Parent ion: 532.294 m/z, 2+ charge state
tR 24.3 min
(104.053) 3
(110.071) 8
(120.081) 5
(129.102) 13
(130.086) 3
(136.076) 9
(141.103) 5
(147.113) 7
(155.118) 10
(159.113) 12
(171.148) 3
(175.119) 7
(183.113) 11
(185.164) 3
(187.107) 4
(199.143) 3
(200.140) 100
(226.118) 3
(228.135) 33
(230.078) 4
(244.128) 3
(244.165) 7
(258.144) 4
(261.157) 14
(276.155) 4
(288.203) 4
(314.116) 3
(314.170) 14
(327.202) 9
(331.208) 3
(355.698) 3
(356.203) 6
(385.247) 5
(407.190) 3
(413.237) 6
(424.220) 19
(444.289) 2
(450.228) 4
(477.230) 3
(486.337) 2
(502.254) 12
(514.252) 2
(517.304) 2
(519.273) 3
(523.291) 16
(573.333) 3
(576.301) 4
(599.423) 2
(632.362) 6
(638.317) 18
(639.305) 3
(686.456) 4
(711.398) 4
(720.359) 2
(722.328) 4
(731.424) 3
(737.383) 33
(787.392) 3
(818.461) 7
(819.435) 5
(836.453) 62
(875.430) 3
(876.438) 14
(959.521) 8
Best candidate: NIVVDVYNK
Chance of being right: 99%
Molecular formula: C48H78N12O15 | Monoisotopic mass: 1062.5710 Da | Bond coverage: 7 of 8 | Precursor neutral mass: 1062.573 Da
Annotated peaks: 200.140: a2 | 836.453: y7 | 228.135: b2 | 737.383: y6 | 424.220: y3 | 638.317: y5 | 523.291: y4 | 314.170: int VVD | 261.157: y2 | 129.102: y1-H2O | 136.076: imm Y | 327.202: b3 | 147.113: y1 | 413.237: int VVDV | 244.128: y2-NH3 | 130.086: y1-NH3 | 407.190: y3-NH3 | 199.143: int VV | 171.148: int VV-CO | 720.359: y6-NH3

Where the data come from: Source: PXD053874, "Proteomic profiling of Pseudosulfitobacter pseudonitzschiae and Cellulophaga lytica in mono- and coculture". Organisms in this study: Cellulophaga lytica and Pseudosulfitobacter pseudonitzschiae. Sample conditions: material: cells from agar colonies; medium: RMAR agar (1.2% agar). Peptides were produced with trypsin as the protease. The fragmentation method was HCD, and the measurements were made on Orbitrap Exploris 480.